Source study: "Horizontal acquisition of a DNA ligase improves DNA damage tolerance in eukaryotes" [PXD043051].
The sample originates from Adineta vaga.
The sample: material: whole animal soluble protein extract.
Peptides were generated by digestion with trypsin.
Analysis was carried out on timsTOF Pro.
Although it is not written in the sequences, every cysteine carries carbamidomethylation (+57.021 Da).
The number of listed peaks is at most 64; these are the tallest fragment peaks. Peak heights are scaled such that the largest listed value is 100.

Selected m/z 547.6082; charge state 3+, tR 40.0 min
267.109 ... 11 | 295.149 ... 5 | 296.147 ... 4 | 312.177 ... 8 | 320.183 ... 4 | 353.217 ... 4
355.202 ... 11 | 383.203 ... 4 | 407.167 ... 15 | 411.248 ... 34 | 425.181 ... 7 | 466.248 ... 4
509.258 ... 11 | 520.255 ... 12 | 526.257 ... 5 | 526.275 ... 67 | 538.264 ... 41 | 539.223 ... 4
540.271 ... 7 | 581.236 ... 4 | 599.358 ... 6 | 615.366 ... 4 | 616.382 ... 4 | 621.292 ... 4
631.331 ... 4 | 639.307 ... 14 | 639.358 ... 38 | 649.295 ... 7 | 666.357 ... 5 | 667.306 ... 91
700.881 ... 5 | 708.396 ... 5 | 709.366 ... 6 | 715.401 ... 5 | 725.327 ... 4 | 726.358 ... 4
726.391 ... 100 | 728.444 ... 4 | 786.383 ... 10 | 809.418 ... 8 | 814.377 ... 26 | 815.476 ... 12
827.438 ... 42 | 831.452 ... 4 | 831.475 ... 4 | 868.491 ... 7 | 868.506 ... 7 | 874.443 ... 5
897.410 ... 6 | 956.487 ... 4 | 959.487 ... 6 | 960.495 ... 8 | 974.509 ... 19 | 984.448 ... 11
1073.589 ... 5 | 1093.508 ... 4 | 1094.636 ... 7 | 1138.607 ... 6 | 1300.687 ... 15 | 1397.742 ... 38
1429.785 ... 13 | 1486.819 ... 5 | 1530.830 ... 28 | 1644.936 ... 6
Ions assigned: {"312.177": "y2", "411.248": "y3", "526.275": "y4", "639.358": "y5", "320.183": "y5 2+", "726.391": "y6", "827.438": "y7", "974.509": "y8", "267.109": "b2", "425.181": "b4", "538.264": "b5", "667.306": "b6", "814.377": "b7", "295.149": "y2-NH3", "709.366": "y6-NH3", "407.167": "b4-H2O", "520.255": "b5-H2O", "649.295": "b6-H2O", "897.410": "b8-H2O", "984.448": "b9-H2O", "639.307": "a6", "786.383": "a7"}
Suggested sequence: HEGTLEFTSLDVHR 99%
PTMs: none | Elemental formula: C71H109N21O24 | Measured neutral mass: 1639.803 Da